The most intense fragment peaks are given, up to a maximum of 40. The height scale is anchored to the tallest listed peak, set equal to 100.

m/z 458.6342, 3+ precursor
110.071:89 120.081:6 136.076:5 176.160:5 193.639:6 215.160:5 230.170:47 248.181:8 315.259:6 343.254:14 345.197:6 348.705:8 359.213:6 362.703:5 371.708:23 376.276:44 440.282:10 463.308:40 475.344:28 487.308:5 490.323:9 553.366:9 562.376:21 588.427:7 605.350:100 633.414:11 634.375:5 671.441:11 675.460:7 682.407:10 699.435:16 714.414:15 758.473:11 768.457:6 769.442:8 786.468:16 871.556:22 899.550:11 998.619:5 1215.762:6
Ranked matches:
- [TMT6plex]-RAIESLVK[TMT6plex], probability 99%
Modified residues: a TMT 6/10/11-plex tag on the N-terminus and a TMT 6/10/11-plex tag on K8; Matched intensity: 41%; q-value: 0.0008; Neutral mass: 1372.881 Da; Residues whose order the peaks leave open: A2-E4
What each peak is:
193.639	b1++
230.170	intact tag
376.276	y1
440.282	b2-NH3
475.344	y2
553.366	b3-NH3
588.427	y3
671.441	a4
675.460	y4
682.407	b4-NH3
699.435	b4
758.473	a5
768.457	b5-H2O
769.442	b5-NH3
786.468	b5
871.556	a6
899.550	b6
998.619	b7

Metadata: Origin (species): Homo sapiens. The sample: material: secretome (cell culture supernatant). Proteins were cut into peptides with trypsin. Measurements were performed with Q Exactive as the instrument.